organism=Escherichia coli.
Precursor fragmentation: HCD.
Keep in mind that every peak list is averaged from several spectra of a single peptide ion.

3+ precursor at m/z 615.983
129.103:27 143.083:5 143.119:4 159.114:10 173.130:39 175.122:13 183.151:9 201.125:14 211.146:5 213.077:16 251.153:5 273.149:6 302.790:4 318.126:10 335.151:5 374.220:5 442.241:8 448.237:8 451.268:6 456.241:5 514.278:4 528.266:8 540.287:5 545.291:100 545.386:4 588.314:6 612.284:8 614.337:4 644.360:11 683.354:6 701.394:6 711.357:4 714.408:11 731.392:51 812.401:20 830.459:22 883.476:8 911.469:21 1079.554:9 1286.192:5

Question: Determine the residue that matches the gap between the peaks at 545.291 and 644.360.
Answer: Subtraction gives 99.069, which matches the residue mass of valine (V) (99.068).

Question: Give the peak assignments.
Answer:
y4 545.291
y6 731.392
a2 173.130
y7 830.459
b2 201.125
y1 175.122
y5 644.360
y2-NH3 318.126
internal-PL-CO 183.151
y4-NH3 528.266
y3 448.237
b4 451.268
y4++ 273.149
internal-LH 251.153
y2 335.151
internal-PL 211.146

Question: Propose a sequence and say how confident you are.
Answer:
#1 TVLHY(+57.02)MDVVSVPLC(+57.02)R	secure

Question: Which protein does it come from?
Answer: N-acetylneuraminate lyase (nanA, P0A6L4), residues 257 to 271.

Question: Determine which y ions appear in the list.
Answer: y1, y2, y3, y4, y5, y6 and y7.

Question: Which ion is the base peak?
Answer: m/z 545.291 is due to y4, that is, the last 4 residues (PLCR), charge 1+.